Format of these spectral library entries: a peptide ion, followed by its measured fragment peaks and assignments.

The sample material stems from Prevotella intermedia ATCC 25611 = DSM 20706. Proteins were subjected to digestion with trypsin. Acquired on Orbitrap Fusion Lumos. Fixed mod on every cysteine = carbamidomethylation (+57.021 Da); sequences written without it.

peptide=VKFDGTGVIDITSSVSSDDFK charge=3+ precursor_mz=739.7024
110.07[124]
120.08[226] imm(F)
129.10[726] y_1-H2O
130.09[92] y_1-NH3
136.08[209]
147.11[230] y_1
157.13[79]
159.11[77]
175.12[195]
183.15[164]
196.14[114]
197.13[186] IT-H2O internal
199.18[95]
201.12[288] ID-CO internal
214.16[191]
215.14[113] IT internal
228.17[141] b_2
229.12[198] ID internal
242.15[102]
258.11[79]
294.18[369] y_2
352.20[142]
357.18[77]
369.22[306]
405.13[158] SSDD internal
409.21[175] y_3
488.32[114]
490.27[127] b_4
516.77[146] b_10^2
524.24[91] y_4
551.21[95]
568.24[96]
577.26[124]
611.27[309] y_5
617.36[193]
622.33[104]
648.34[76] b_6
698.30[1000] y_6
705.36[308] b_7
722.37[87]
730.38[288]
776.43[81] a_8
780.43[356]
786.41[110] b_8-H2O
797.37[434] y_7
804.43[494] b_8
818.44[77]
884.40[502] y_8
893.51[155]
917.51[155] b_9
933.47[120]
953.42[78] y_9-H2O
971.43[820] y_9
1007.54[127]
1023.51[102]
1032.54[867] b_10
1072.48[624] y_10
1121.59[92]
1145.62[150] b_11
1155.53[105]
1236.62[391]
1254.60[156]
1300.59[91] y_12
1367.69[88]
How sure: firm

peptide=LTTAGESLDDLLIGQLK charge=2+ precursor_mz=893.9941
129.10[130] y_1-H2O
130.09[55] y_1-NH3
142.12[81]
145.10[129] TA-CO internal
147.11[96] y_1
173.09[146] TA internal
178.24[114]
185.09[124]
186.09[100] GQ internal
187.07[119] GE internal
187.14[208] a_2
197.13[314] b_2-H2O
201.12[127] SL internal
212.10[49] TAG-H2O internal
215.14[216] b_2
229.12[122] LD internal
230.11[107] TAG internal
242.19[50] y_2-H2O
243.13[72]
254.15[98]
256.13[94]
258.11[97] AGE internal
260.20[209] y_2
280.17[231]
298.18[516] b_3-H2O
299.17[160] IGQ internal
316.19[56] b_3
331.16[88] TTAG internal
342.20[68] DLL internal
344.14[116] LDD internal
358.16[110]
359.16[93] TAGE internal
369.21[133] b_4-H2O
370.24[54] y_3-H2O
371.23[62] y_3-NH3
388.26[75] y_3
408.22[54]
412.26[58] LIGQ internal
428.25[49] y_4-NH3
431.18[58] SLDD internal
445.28[1000] y_4
457.23[140] LDDL internal
526.25[101]
544.26[66]
558.36[519] y_5
570.31[72]
639.33[87]
642.31[50] b_7-H2O
657.35[88]
671.45[271] y_6
712.32[48]
730.32[58]
732.43[93]
784.53[215] y_7
826.39[54]
899.56[227] y_8
1014.58[411] y_9
1127.67[244] y_10
1214.70[392] y_11
1315.65[108]
1343.74[85] y_12
1400.76[359] y_13
1471.80[143] y_14
1572.84[63] y_15
How sure: firm

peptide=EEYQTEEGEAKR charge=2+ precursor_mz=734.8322
93.14[88]
99.64[108]
101.07[119] imm(Q)
102.51[141]
110.07[167]
128.72[123]
129.10[484]
136.08[681] imm(Y)
136.47[162]
147.11[163]
165.04[172]
175.12[268] y_1
181.10[234]
195.08[224]
196.09[188]
231.10[184] a_2
241.08[175] b_2-H2O
247.48[192]
255.81[198]
259.09[547] b_2
263.07[230]
292.13[382] YQ internal
314.11[216]
335.52[208]
357.90[208]
404.14[231] b_3-H2O
481.15[200]
494.96[200]
515.74[258] y_9-NH3^2
539.28[230]
560.31[429] y_5
670.34[195]
689.36[369] y_6
724.70[217]
725.83[332] precursor-H2O^2
786.70[192]
811.44[341]
818.40[509] y_7
875.44[470]
919.45[1000] y_8
1031.49[198]
1047.50[271] y_9
1210.57[293] y_10
How sure: firm